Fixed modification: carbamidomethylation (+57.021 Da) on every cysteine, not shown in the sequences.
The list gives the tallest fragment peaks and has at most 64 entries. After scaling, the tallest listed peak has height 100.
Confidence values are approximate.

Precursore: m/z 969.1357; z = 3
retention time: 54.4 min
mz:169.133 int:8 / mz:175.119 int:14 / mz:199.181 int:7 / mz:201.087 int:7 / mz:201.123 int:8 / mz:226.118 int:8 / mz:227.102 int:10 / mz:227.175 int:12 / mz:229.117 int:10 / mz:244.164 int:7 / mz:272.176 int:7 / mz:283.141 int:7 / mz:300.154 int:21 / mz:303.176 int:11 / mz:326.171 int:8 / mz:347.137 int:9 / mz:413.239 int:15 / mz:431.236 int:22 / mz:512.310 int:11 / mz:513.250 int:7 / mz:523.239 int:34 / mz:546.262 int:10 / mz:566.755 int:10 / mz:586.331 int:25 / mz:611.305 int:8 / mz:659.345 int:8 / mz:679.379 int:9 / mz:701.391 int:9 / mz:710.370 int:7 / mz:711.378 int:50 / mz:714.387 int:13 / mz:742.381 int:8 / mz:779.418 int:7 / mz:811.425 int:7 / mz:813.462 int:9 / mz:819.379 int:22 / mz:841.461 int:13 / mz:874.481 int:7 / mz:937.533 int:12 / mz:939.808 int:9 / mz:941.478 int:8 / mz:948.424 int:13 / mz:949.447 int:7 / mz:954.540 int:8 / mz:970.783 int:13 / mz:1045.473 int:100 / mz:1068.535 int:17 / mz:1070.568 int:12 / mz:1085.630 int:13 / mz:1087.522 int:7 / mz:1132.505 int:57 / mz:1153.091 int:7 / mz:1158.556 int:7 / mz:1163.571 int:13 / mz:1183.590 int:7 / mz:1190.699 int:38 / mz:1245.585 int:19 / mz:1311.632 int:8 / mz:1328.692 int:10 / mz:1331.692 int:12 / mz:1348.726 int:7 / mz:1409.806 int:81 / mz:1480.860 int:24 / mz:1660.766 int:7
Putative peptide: ADILVSELLGSFGDNELSPECLDGAQR [99%]
Modifications: only the fixed ones
Calculated mass: 2904.3811 Da
Mass error: +1.4 ppm
Matched intensity: 45%
Bonds covered: 15 of 26
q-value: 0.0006
Neutral mass: 2904.385 Da
Interpreted peaks: y1 = 175.119, y2 = 303.176, y4 = 431.236, y5 = 546.262, y6 = 659.345, y7 = 819.379, y8 = 948.424, y9 = 1045.473, y9^2 = 523.239, y10 = 1132.505, y10^2 = 566.755, y11 = 1245.585, b3 = 300.154, b4 = 413.239, b5 = 512.310, b8 = 841.461, b9 = 954.540, b7-H2O = 710.370, internal IL-CO = 199.181, internal LS = 201.123, internal PE = 227.102, internal IL = 227.175, internal DI = 229.117

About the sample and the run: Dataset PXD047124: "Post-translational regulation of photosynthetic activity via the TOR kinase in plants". The sample was taken from Nicotiana benthamiana. Sample conditions: material: leaf; treatment: vehicle (DMSO). Digest: trypsin. Tandem mass spectra were obtained on Q Exactive by means of HCD fragmentation.